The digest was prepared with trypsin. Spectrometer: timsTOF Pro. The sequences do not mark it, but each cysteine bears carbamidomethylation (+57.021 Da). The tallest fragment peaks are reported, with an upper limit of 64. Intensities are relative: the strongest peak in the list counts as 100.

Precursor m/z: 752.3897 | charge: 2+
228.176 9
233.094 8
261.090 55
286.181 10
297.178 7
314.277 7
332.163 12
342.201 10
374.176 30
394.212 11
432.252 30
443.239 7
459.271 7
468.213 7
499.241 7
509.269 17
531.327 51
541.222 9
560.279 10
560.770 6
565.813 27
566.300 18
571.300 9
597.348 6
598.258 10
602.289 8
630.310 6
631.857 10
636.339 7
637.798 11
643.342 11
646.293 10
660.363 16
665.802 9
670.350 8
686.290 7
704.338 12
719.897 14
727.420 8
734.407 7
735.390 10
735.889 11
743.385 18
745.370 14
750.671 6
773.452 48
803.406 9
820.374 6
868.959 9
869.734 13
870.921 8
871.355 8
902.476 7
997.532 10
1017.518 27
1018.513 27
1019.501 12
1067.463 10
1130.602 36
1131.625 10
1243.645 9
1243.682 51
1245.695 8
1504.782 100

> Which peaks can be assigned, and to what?
b2 261.090; y10 1243.682; y4 531.327; y6 773.452; y9 1130.602; y3 432.252; b3 374.176; y9 2+ 565.813; y8 13C 1018.513; y8 1017.518; parent-H2O 2+ 743.385; y8 2+ 509.269; y5 660.363; y5-NH3 643.342; internal-IID 342.201; a2 233.094; b5 602.289; y7-NH3 2+ 443.239

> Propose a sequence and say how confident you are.
MEIIDELEVEKR (confident, 99%)

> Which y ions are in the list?
y3, y4, y5, y6, y8, y9 and y10.

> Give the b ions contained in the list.
b2, b3 and b5.